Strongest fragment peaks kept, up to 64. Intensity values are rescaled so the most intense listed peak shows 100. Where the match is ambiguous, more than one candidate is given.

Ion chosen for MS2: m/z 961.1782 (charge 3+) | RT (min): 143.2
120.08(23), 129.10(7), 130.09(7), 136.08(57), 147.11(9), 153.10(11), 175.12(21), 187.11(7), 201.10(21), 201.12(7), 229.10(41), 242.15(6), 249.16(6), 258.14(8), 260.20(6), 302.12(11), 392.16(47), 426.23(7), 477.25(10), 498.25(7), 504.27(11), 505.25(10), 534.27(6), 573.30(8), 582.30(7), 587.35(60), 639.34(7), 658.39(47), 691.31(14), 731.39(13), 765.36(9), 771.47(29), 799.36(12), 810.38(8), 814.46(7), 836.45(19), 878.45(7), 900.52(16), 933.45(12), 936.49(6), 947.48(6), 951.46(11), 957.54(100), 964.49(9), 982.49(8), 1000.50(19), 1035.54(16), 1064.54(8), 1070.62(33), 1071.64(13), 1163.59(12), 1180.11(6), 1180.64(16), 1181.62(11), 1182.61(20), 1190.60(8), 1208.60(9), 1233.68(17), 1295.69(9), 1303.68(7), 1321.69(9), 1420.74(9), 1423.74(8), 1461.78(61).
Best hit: SVSGLYC[Propionamide]GLISGLVPMYIGEIAPTTLR, 70%
Precursor neutral mass: 2880.513 Da
Labelled peaks: 136.08 = Imm-Y | 175.12 = y1+ | 187.11 = b2+ | 201.10 = PM-CO internal | 201.12 = IS internal | 229.10 = PM internal | 258.14 = SGL internal | 392.16 = PMY internal | 426.23 = b5-H2O+ | 505.25 = PMYI internal | 587.35 = y5+ | 658.39 = y6+ | 691.31 = PMYIGE internal | 731.39 = y13++ | 771.47 = y7+ | 900.52 = y8+ | 933.45 = b9-H2O+ | 951.46 = b9+ | 957.54 = y9+ | 1064.54 = b10+ | 1070.62 = y10+ | 1190.60 = b12-H2O+ | 1208.60 = b12+ | 1233.68 = y11+ | 1295.69 = y24-H2O++ | 1303.68 = b13-H2O+ | 1321.69 = b13+ | 1420.74 = b14+ | 1461.78 = y13+

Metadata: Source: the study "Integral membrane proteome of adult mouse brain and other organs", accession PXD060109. The sample was obtained from Mus musculus. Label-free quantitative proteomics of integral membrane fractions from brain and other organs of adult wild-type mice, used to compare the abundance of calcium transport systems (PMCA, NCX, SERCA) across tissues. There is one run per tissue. Experimental condition: genotype: wild type; material: intestine; extract: integral membrane fraction (carbonate-extracted); time: adult. Proteins were subjected to digestion with trypsin.